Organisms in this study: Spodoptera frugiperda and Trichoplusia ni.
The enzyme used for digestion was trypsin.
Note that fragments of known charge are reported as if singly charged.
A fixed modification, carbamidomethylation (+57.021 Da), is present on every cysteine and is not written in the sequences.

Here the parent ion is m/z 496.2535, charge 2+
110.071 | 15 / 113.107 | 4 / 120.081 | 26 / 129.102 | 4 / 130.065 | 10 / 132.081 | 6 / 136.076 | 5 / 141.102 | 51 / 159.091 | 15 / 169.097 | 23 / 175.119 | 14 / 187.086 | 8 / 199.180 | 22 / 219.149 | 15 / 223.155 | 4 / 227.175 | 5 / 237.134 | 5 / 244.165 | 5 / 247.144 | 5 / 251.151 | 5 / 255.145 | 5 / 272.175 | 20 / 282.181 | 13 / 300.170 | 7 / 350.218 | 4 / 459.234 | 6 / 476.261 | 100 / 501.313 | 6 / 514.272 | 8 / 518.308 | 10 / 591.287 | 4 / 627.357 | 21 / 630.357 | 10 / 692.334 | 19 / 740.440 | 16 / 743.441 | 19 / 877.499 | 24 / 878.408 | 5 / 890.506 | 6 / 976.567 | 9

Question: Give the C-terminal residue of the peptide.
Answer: Arginine (R).

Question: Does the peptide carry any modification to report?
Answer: No, nothing to report.

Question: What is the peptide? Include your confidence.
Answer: IWTDPFGR
How sure: high

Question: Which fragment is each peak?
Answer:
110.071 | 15 [n/a] / 113.107 | 4 [n/a] / 120.081 | 26 [imm(F)] / 129.102 | 4 [n/a] / 130.065 | 10 [n/a] / 132.081 | 6 [n/a] / 136.076 | 5 [n/a] / 141.102 | 51 [n/a] / 159.091 | 15 [imm(W)] / 169.097 | 23 [n/a] / 175.119 | 14 [y1] / 187.086 | 8 [n/a] / 199.180 | 22 [n/a] / 219.149 | 15 [n/a] / 223.155 | 4 [n/a] / 227.175 | 5 [n/a] / 237.134 | 5 [n/a] / 244.165 | 5 [n/a] / 247.144 | 5 [n/a] / 251.151 | 5 [n/a] / 255.145 | 5 [n/a] / 272.175 | 20 [a2] / 282.181 | 13 [n/a] / 300.170 | 7 [b2] / 350.218 | 4 [n/a] / 459.234 | 6 [y4-NH3] / 476.261 | 100 [y4] / 501.313 | 6 [n/a] / 514.272 | 8 [n/a] / 518.308 | 10 [n/a] / 591.287 | 4 [y5] / 627.357 | 21 [n/a] / 630.357 | 10 [n/a] / 692.334 | 19 [y6] / 740.440 | 16 [n/a] / 743.441 | 19 [n/a] / 877.499 | 24 [n/a] / 878.408 | 5 [y7] / 890.506 | 6 [n/a] / 976.567 | 9 [n/a]

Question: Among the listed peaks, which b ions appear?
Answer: b2.